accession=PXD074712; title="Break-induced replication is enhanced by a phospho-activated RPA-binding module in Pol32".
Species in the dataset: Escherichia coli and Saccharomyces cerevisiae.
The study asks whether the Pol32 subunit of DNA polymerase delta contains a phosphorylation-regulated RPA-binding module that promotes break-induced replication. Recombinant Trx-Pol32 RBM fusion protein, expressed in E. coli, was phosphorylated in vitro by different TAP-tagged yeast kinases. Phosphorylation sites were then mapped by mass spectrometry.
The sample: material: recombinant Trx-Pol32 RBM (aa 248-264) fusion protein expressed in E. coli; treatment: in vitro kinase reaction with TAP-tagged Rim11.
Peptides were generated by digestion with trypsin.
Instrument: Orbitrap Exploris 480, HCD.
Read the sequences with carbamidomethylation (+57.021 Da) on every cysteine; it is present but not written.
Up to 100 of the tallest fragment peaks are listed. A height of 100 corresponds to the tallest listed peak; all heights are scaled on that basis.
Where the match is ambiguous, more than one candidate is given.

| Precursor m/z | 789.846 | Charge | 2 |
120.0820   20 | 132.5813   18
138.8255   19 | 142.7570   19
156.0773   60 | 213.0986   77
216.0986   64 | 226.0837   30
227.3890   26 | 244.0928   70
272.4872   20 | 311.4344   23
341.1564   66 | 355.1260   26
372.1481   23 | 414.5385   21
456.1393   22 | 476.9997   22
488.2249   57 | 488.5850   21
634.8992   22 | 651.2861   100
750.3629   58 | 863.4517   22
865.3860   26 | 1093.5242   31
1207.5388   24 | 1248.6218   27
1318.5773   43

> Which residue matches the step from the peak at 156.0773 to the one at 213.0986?
Peak-to-peak difference 57.0213; matches glycine (G), residue mass 57.0215.

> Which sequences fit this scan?
NEQDGGDLVYFQGH - very strong

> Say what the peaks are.
120.08 (imm. F); 156.08 (y(1)+); 213.10 (y(2)+); 216.10 (a(2)+); 226.08 (b(2)-H2O+); 244.09 (b(2)+); 341.16 (y(3)+); 355.13 (b(3)-NH3+); 372.15 (b(3)+); 488.22 (y(4)+); 651.29 (y(5)+); 750.36 (y(6)+); 863.45 (y(7)+); 1207.54 (y(11)+); 1318.58 (y(12)-NH3+)

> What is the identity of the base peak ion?
That peak, m/z 651.2861, is y(5)+: the last 5 residues (YFQGH), charge 1+.

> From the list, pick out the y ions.
y1, y2, y3, y4, y5, y6, y7 and y11.

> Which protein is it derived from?
Pyruvate dehydrogenase E1 component (aceE, P0AFG9, Escherichia coli), residues 130 to 143.

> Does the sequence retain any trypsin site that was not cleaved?
Missed cleavages: none.